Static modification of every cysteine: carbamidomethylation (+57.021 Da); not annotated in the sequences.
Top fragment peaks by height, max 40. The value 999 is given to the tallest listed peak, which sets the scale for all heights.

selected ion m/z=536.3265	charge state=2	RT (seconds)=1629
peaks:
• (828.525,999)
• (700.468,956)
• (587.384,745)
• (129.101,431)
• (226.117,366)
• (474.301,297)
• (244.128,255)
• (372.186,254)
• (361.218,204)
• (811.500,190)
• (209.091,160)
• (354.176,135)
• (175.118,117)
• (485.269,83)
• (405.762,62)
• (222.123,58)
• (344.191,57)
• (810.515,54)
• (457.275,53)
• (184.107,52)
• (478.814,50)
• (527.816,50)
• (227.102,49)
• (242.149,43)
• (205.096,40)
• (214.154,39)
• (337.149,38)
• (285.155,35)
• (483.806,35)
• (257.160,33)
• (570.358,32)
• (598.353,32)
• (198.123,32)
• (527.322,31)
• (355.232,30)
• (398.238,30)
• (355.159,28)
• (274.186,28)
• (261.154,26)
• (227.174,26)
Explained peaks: y1 (175.118) | y2 (274.186) | y3 (361.218) | y4 (474.301) | y5 (587.384) | y6 (700.468) | y7 (828.525) | y8++ (478.814) | b2 (244.128) | b3 (372.186) | b4 (485.269) | b5 (598.353) | y2-NH3 (257.160) | y4-NH3 (457.275) | y5-NH3 (570.358) | y7-H2O (810.515) | y7-NH3 (811.500) | y7-H2O++ (405.762) | b2-H2O (226.117) | b2-NH3 (227.102) | b3-H2O (354.176) | b3-NH3 (355.159) | a3 (344.191) | precursor-H2O++ (527.322) | precursor-NH3++ (527.816) | internal QI-CO (214.154) | internal IL (227.174) | internal QI (242.149) | internal QIL (355.232)
First choice: DKQILISVR [99%]
Theoretical neutral mass: 1070.6448 Da | Cleavages seen: 8 of 8 | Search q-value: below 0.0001 | Precursor neutral mass: 1070.638 Da | Order not shown by the fragments: none

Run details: The analysed material came from Flavobacterium johnsoniae UW101. The sample: strain: UW101; material: soluble fraction; extract: SDS-PAGE gel bands, trypsin digest. The digesting enzyme was trypsin. MS used: Orbitrap Fusion Lumos.